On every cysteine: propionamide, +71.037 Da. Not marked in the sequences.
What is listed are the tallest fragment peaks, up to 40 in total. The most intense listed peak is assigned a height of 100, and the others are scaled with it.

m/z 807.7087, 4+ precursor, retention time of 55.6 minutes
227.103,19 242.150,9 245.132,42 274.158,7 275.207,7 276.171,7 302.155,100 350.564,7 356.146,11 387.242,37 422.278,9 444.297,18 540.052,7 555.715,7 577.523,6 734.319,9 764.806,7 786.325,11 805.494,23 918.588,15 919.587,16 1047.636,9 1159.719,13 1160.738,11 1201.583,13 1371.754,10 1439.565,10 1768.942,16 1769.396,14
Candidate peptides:
* IMGIPEEEQM(ox)GLLRVISGVLQLGNIVFKK [probable]
Elemental formula: C145H247N37O41S2
Calculated monoisotopic mass: 3226.7822 Da
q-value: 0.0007
Peak identities:
ion	m/z
int. PE	227.103
int. LQ	242.150
b2	245.132
a3	274.158
y2	275.207
int. FK	276.171
b3	302.155
int. PEE	356.146
y10+++	387.242
y3	422.278
y7	805.494
y8	918.588
y8 isotope	919.587
y10	1159.719

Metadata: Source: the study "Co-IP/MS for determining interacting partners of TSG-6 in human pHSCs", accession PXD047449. The sample is from Homo sapiens. Digestion: trypsin. The instrument in this experiment was Orbitrap Fusion; ions were fragmented by HCD.